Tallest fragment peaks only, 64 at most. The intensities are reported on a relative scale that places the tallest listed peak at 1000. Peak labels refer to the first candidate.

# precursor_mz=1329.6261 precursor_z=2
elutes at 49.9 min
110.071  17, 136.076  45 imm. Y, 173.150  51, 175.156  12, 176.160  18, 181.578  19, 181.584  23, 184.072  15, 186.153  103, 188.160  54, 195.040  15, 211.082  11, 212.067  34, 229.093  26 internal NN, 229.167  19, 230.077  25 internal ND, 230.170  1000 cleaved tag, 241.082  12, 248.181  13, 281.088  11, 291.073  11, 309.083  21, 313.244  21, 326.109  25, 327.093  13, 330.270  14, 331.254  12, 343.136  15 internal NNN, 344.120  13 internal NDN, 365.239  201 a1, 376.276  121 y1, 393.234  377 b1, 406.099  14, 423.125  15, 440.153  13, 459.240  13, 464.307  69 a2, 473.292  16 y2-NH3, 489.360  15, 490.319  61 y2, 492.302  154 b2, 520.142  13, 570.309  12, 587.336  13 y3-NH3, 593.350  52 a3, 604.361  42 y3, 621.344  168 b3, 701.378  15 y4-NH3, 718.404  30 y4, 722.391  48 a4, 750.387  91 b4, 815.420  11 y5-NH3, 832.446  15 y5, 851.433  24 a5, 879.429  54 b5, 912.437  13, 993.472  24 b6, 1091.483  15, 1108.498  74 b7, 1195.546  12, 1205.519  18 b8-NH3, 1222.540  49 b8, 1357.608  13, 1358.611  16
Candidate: [TMT6plex]-YVEEENDNYVNNNNNNNK[TMT6plex]
Probability correct: 99%
Precursor error: +0.6 ppm; Intensity explained: 80%; Backbone bonds with an ion: 13 of 17; Protein: Uncharacterized protein (PF3D7_0912000, Q8I332); Position in protein: 603-620; Species: Plasmodium falciparum; Order taken from the database: Y9-N13

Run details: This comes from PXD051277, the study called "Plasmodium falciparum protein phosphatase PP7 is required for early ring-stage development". The sample was taken from Plasmodium falciparum 3D7. The sample: strain: 3D7 DiCre PP7-HA:loxP; material: schizonts (saponin-lysed parasite pellet); medium: RPMI 1640 with Albumax II in human erythrocytes; extract: SMOAC phosphopeptide enrichment, basic reversed-phase fractionation; tmt channels: vehicle (DMSO) vs rapamycin-induced PP7 disruption, 5 each; fraction: fraction 4. The proteins had been digested by trypsin. Mass spectrometer Orbitrap Eclipse, fragmentation HCD.